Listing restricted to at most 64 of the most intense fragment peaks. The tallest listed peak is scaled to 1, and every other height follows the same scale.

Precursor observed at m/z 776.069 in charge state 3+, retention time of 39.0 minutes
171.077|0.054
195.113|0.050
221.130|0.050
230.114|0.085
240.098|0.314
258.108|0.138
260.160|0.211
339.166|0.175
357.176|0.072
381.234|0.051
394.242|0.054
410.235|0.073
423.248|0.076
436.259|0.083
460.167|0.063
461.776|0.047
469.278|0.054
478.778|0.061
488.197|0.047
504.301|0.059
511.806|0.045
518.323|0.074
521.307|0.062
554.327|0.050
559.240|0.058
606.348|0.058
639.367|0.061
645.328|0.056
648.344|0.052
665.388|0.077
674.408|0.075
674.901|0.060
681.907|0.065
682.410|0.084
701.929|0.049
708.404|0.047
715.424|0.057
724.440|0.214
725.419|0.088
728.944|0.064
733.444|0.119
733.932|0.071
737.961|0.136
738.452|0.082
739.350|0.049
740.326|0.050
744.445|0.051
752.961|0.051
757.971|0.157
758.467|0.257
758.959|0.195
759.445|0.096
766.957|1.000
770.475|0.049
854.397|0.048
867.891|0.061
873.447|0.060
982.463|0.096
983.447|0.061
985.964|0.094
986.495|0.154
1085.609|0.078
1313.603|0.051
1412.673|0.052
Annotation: y2 (260.160), b6 (739.350), b15++ (854.397), b8 (982.463)
Leading candidate: (-17.03)-QEKQELNEPPKQSTSFLVLQ
Posterior probability: 60%
Precursor neutral mass: 2325.185 Da

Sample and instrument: The sample originates from Homo sapiens. The experiment did not involve protease digestion of the sample. The instrument in this experiment was Q Exactive HF.